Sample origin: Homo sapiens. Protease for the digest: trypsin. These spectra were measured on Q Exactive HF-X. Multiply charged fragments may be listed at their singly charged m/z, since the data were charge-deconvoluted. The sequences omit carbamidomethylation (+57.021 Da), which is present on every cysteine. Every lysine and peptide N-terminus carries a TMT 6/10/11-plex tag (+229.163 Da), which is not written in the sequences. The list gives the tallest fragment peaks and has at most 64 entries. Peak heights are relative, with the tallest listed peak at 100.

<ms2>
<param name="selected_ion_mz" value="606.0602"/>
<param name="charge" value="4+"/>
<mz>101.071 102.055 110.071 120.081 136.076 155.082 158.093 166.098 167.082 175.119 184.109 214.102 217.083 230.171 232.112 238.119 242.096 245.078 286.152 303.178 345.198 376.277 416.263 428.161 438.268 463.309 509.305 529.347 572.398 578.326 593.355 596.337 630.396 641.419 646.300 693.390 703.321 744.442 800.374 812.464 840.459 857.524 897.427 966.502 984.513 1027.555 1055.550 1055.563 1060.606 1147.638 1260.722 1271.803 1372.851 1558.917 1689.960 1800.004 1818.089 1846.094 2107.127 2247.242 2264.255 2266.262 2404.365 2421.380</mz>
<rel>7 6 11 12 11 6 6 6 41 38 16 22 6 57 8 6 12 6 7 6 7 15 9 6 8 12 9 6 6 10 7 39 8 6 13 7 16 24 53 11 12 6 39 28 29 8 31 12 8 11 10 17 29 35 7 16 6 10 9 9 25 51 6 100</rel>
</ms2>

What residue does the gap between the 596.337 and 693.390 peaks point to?
Observed difference: 97.053. Matching residue: proline (P). Residue mass: 97.053.

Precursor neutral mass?
The value is 2420.212 Da, the product of (m/z − 1.00728) and 4.

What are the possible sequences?
1) AHASPFSGALTPSAPPGPEMNR, firm

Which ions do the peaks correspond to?
imm(E) (102.06), imm(H) (110.07), imm(F) (120.08), y1-NH3 (158.09), y1 (175.12), intact tag (230.17), b2 (438.27), b3 (509.31), b4-H2O (578.33), b4 (596.34), y5 (646.30), b5 (693.39), y6 (703.32), y7 (800.37), a6 (812.46), b6 (840.46), y8 (897.43), b8-H2O (966.50), b8 (984.51), a9 (1027.56), b9 (1055.55)

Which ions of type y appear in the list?
y1, y5, y6, y7 and y8.

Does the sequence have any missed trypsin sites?
Missed cleavages: none.

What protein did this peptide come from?
Protein transport protein Sec16A (SEC16A, O15027), residues 119 to 140.

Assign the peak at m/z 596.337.
Ion: b4. m/z: 596.337. Corresponds to the first 4 residues (AHAS), charge 1+.